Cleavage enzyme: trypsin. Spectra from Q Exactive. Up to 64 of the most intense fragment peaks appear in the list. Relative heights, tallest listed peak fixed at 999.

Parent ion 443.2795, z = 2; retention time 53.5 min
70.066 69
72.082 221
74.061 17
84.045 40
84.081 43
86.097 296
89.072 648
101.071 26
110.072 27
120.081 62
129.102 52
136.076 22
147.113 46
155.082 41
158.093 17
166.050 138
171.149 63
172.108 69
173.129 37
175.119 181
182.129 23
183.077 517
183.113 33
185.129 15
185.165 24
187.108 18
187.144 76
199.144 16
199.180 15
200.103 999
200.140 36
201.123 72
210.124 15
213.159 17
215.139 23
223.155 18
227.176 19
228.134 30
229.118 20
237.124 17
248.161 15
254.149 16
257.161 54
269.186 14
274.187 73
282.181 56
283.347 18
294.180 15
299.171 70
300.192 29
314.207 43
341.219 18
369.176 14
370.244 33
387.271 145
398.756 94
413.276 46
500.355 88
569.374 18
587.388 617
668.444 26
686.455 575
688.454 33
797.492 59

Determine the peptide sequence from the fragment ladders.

The neutral mass calculated from the precursor m/z 443.2795 and charge 2+ is 884.544 Da.

y ions read from the C-terminal end; the starting point is water plus a proton (19.018):
y1 175.119: +156.101 = R
y2 274.187: +99.068 = V
y3 387.271: +113.084 = L/I
y4 500.355: +113.084 = L/I
y5 587.388: +87.033 = S
y6 686.455: +99.067 = V
How far from the last y ion to MH+? 199.10 = a gap that could be A + Q

The b ions, taken from the N-terminus, build up from a proton (1.007):
b2 200.103: +199.096 = a gap that could be A + Q
b3 299.171: +99.068 = V

What the steps support is [199.096]VSLLVR; they leave the rest open. L stands for leucine or isoleucine, which have the same mass.

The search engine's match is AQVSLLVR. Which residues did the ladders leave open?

199.096 = AQ (calculated 199.096)
Its calculated mass is 884.544 Da, and the precursor gives 884.544.

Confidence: 0.99
Annotated peaks:
200.103: b2
587.388: y5
686.455: y6
183.077: b2-17
86.097: immonium L/I
72.082: immonium V
175.119: y1
387.271: y3
398.756: y7-18^2+
500.355: y4
274.187: y2
201.123: internal-SL
299.171: b3
172.108: a2
797.492: y7-17
282.181: internal-VSL-18
257.161: y2-17
413.276: internal-VSLL
314.207: internal-SLL
84.045: immonium Q-17
173.129: internal-SL-28
200.140: internal-QV-28
183.113: internal-SL-18
370.244: y3-17
228.134: internal-QV
300.192: internal-VSL
101.071: immonium Q
668.444: y6-18
185.165: internal-LV-28
227.176: internal-LL
187.108: internal-VS
569.374: y5-18
213.159: internal-LV
158.093: y1-17
199.180: internal-LL-28
369.176: b4-17